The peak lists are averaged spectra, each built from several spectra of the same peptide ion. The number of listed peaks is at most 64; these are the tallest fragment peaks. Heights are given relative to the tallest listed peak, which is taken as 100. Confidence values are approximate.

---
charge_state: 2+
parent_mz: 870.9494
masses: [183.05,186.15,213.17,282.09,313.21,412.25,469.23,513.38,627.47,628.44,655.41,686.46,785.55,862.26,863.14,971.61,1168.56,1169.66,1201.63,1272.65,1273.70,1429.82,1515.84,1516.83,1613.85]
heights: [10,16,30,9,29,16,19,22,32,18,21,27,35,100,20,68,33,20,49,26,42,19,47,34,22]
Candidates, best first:
1. KPSGVADDADVLPPGFR, 0.99
PTMs: none; Molecular formula: C77H121N21O25; Calculated monoisotopic mass: 1739.8842 Da; Matched intensity: 73%; Order taken from the database: K1-P2, G4-V5, A9-D10, P13-R17
Ions assigned: b3 (313.21), b9-H2O(2+) (412.25), b5 (469.23), a7 (627.47), b7 (655.41), y6 (686.46), y7 (785.55), prec-H2O(2+) (862.26), y9 (971.61), b12 (1168.56), b12 isotope (1169.66), y11 (1201.63), y12 (1272.65), y15 (1515.84), y15 isotope (1516.83)

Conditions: Sample from Zea mays. Acquired with HCD fragmentation. Expect fragment mass errors of up to 0.5 m/z.